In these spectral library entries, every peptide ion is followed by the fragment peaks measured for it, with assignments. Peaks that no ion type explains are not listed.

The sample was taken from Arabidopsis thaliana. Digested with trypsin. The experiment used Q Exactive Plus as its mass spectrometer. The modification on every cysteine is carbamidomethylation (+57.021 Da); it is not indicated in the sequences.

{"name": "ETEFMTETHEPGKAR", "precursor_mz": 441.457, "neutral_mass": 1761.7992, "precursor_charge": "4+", "ms2": [[175.119, 14, "y1"], [203.102, 22, "a2"], [213.087, 26, "b2-H2O"], [231.096, 15, "b2"], [239.113, 16, "internal TH"], [246.156, 9, "y2"], [264.666, 26, "y5++"], [267.108, 10, "internal HE"], [320.182, 9, "y6-H2O++"], [342.129, 12, "b3-H2O"], [368.156, 14, "internal ETH"], [397.717, 24, "y7++"], [431.271, 11, "y4"], [448.240, 45, "y8++"], [469.204, 7, "internal TETH"], [503.756, 16, "y9-H2O++"], [512.761, 26, "y9++"], [528.325, 100, "y5"], [554.283, 12, "y10-H2O++"], [563.285, 94, "y10++"], [619.801, 10, "y11-H2O++"], [628.806, 35, "y11++"], [657.367, 31, "y6"], [794.426, 12, "y7"], [895.474, 7, "y8"]]}
How sure: secure

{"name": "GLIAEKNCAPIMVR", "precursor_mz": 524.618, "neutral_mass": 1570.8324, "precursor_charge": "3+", "ms2": [[143.118, 56, "a2"], [171.113, 27, "b2"], [175.119, 38, "y1"], [405.229, 12, "y3"], [544.793, 18, "y9++"], [615.366, 100, "y5"], [644.829, 16, "y11++"], [960.479, 21, "y8"]]}
How sure: secure